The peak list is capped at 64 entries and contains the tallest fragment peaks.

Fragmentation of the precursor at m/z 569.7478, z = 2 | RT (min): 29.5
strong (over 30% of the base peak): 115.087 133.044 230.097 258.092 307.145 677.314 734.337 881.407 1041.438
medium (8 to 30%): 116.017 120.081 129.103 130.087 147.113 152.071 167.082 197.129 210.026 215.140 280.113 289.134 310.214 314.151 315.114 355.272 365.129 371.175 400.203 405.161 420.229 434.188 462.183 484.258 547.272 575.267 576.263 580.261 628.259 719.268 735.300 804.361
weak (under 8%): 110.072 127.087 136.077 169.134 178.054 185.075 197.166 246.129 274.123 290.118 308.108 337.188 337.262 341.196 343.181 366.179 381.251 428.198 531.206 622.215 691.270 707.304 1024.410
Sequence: PC[Carbamidomethyl]FGPC[Carbamidomethyl]IC[Carbamidomethyl]K
Confidence in the match: firm
Mods: carbamidomethylation on C2, carbamidomethylation on C6 and carbamidomethylation on C8 | Calculated monoisotopic mass: 1137.4769 Da | Matched intensity: 72% | Bonds covered: 8 of 8 | Source protein: Laminin subunit alpha-2 (LAMA2, P24043) | Residues: 481-489 | Protein's organism: Homo sapiens | Measured neutral mass: 1137.481 Da
Peak identities: 120.081 (immonium F), 129.103 (y1-18), 130.087 (y1-17), 133.044 (immonium C(cam)), 147.113 (y1), 230.097 (a2), 246.129 (int C[Carbamidomethyl]I-28), 258.092 (b2), 274.123 (int C[Carbamidomethyl]I), 280.113 (int C[Carbamidomethyl]F-28), 289.134 (y2-18), 290.118 (y2-17), 307.145 (y2), 308.108 (int C[Carbamidomethyl]F), 315.114 (int GPC[Carbamidomethyl]), 365.129 (int C[Carbamidomethyl]FG), 371.175 (int PC[Carbamidomethyl]I), 405.161 (b3), 420.229 (y3), 428.198 (int GPC[Carbamidomethyl]I), 434.188 (a4), 462.183 (b4), 531.206 (int PC[Carbamidomethyl]IC[Carbamidomethyl]), 580.261 (y4), 677.314 (y5), 691.270 (a6), 719.268 (b6), 734.337 (y6), 881.407 (y7), 1024.410 (y8-17), 1041.438 (y8)

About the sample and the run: Taxon: Homo sapiens. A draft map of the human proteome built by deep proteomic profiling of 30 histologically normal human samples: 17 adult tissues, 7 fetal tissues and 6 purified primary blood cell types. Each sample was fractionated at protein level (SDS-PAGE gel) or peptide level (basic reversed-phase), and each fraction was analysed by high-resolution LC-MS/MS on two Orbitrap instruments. Sample conditions: clinical group: histologically normal; time: adult; material: heart; extract: basic reversed-phase peptide fractionation; method: basic reversed-phase fractionation, LTQ Orbitrap Velos; fraction: 24. Precursors were fragmented using HCD.